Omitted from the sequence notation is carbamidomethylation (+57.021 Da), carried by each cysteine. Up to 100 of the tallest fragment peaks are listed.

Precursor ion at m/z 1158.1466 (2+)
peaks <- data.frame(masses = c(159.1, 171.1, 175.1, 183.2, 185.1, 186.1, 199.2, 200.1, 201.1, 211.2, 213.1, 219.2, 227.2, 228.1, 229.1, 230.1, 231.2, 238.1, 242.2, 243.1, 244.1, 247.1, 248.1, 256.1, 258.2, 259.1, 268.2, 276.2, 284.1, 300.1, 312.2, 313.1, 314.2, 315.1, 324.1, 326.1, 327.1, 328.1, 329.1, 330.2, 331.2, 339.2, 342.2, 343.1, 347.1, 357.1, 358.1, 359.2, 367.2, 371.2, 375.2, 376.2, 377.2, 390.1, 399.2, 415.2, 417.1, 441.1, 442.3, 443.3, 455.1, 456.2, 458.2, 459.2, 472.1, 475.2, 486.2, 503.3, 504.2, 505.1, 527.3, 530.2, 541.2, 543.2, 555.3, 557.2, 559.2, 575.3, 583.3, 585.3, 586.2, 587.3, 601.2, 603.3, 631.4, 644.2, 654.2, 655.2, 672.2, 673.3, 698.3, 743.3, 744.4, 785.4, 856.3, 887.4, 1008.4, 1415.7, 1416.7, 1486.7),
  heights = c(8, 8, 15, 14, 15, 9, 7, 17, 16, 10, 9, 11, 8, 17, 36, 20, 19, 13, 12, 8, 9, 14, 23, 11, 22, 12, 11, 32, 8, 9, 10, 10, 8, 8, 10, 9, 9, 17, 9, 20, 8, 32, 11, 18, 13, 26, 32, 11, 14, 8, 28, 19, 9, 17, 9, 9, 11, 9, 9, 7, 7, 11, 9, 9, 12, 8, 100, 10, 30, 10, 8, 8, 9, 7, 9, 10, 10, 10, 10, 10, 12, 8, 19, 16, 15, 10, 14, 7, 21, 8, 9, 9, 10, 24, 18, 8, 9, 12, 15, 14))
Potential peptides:
1. QFVEVIIAPSASEEALKITAAK (90%)
PTMs: none
Precursor error: +0.1 ppm
Explained intensity: 34%
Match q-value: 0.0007
Protein: Bifunctional purine biosynthesis protein PurH (purH, Q8X611)
Protein's organism: Escherichia coli
Precursor neutral mass: 2314.279 Da
Order taken from the database: Q1-F2, P9-A15, T19-K22
Annotated peaks: 486.2 [b4-H2O], 276.2 [b2], 358.1 [b3-NH3], 504.2 [b4], 375.2 [b3], 357.1 [b3-H2O], 248.1 [a2], 258.2 [b2-H2O], 390.1 [y4], 200.1 [y2-H2O], 603.3 [b5], 631.4 [y6], 1486.7 [y15], 347.1 [a3], 1415.7 [y14], 586.2 [b5-NH3], 359.2 [b3-NH3 M+1], 505.1 [b4 M+1], 585.3 [b5-H2O], 503.3 [y5], 575.3 [a5], 744.4 [y7], 698.3 [b6-H2O]

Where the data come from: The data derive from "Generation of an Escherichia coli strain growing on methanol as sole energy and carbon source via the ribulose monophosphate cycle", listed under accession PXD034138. Taxon: Escherichia coli. Experimental condition: material: cells. Proteins were digested with trypsin. MS/MS acquired on Orbitrap Fusion Lumos. MS2 resolution: low (0.5 m/z tolerance).